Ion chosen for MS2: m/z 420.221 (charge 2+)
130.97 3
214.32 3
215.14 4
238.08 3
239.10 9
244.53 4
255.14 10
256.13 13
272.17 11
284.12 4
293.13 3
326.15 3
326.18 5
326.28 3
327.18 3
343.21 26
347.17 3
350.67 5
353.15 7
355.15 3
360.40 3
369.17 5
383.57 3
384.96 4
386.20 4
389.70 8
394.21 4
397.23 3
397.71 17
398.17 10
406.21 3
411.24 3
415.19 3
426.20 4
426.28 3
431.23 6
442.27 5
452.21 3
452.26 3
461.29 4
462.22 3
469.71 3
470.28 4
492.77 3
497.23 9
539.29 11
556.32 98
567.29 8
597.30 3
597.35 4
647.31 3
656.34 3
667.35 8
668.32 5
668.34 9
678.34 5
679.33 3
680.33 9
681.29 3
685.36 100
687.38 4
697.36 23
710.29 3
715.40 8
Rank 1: (+57.02)-PENVAPR [leaning]
Precursor neutral mass: 838.427 Da
Peak assignments: y2-NH3 = 255.14 | a2 = 256.13 | y2 = 272.17 | b2 = 284.12 | y3-NH3 = 326.18 | y3 = 343.21 | b3 = 398.17 | y4 = 442.27 | b4 = 497.23 | y5-NH3 = 539.29 | y5 = 556.32 | b6-H2O = 647.31 | y6-H2O = 667.35 | y6-NH3 = 668.34 | y6 = 685.36

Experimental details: The sample was prepared from Homo sapiens. Proteins were cut into peptides with trypsin.